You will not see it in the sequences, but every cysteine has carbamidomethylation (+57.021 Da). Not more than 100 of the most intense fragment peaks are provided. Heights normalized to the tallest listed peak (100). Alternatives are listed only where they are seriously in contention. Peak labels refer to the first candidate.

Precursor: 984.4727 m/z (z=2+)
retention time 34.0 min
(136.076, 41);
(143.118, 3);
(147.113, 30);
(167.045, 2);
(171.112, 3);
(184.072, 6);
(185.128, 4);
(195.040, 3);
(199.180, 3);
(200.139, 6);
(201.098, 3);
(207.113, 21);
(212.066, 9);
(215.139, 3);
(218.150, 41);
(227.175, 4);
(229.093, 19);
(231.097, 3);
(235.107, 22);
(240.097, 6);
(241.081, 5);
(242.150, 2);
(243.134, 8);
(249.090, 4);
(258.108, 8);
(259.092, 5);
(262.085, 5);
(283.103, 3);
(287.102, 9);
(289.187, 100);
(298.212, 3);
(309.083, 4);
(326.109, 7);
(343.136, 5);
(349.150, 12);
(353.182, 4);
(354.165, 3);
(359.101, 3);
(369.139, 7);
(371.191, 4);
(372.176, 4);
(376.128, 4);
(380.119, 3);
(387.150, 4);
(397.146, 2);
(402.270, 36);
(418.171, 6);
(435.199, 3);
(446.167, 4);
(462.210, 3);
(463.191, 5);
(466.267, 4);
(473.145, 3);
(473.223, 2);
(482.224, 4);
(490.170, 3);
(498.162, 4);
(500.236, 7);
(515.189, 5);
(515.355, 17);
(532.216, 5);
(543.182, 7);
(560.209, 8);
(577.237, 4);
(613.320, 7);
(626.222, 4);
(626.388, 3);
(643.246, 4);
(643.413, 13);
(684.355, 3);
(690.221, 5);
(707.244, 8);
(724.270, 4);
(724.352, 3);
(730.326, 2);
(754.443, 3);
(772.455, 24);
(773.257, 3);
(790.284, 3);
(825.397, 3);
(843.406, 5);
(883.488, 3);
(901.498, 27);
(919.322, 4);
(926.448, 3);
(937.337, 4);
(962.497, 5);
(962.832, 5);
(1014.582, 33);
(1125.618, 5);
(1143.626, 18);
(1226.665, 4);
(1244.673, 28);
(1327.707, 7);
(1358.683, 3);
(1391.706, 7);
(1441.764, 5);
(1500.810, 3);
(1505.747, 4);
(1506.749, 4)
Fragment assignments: 136.076: imm Y | 147.113: y1 | 185.128: int(IA) | 199.180: int(LI-CO) | 200.139: y2-H2O | 201.098: int(NN-CO) | 207.113: a2 | 215.139: int(EL-CO) | 218.150: y2 | 227.175: int(LI) | 229.093: int(NN) | 231.097: int(TE) | 235.107: b2 | 240.097: int(EQ-H2O) | 241.081: int(EE-H2O) | 242.150: int(QL) | 243.134: int(EL) | 249.090: int(M(ox)T) | 258.108: int(EQ) | 259.092: int(EE) | 262.085: int(NM(ox)) | 289.187: y3 | 298.212: int(LIA) | 343.136: int(NNN) | 349.150: b3 | 353.182: int(EQL-H2O) | 354.165: int(ELE-H2O) | 369.139: int(EEQ-H2O) | 371.191: int(EQL) | 372.176: int(ELE) | 376.128: int(NNM(ox)) | 387.150: int(EEQ) | 402.270: y4 | 435.199: a4 | 446.167: b4-NH3 | 463.191: b4 | 473.223: int(TELE) | 490.170: int(NNNM(ox)) | 500.236: int(LEEQ) | 515.355: y5 | 560.209: b5-NH3 | 577.237: b5 | 626.388: y6-NH3 | 643.413: y6 | 707.244: b6-NH3 | 724.270: b6 | 754.443: y7-H2O | 772.455: y7 | 883.488: y8-H2O | 901.498: y8 | 937.337: b8-NH3 | 1014.582: y9 | 1125.618: y10-H2O | 1143.626: y10 | 1226.665: y11-H2O | 1244.673: y11 | 1327.707: y12-CH4SO | 1391.706: y12 | 1505.747: y13 | 1506.749: y13 isotope
Candidates:
1) YANNNM(ox)TELEEQLIAAK, near certain, 99%
Chemical formula: C83H134N22O31S
Calculated monoisotopic mass: 1966.9306 Da
Intensity explained: 80%
Backbone bonds with an ion: 15 of 16
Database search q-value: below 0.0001
Protein: 2-amino-3-ketobutyrate coenzyme A ligase (kbl, B6ESA3)
Protein positions: 153-169
Organism: Aliivibrio salmonicida
Precursor neutral mass: 1966.931 Da

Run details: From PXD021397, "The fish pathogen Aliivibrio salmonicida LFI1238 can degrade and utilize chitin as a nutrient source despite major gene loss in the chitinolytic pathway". Derived from Aliivibrio salmonicida LFI1238. Recorded for this sample: strain: LFI1238; medium: minimal medium with 1% beta-chitin as sole carbon source; time: mid-exponential phase. The digesting enzyme was trypsin. The measurements used Q Exactive as the mass spectrometer and HCD for fragmentation.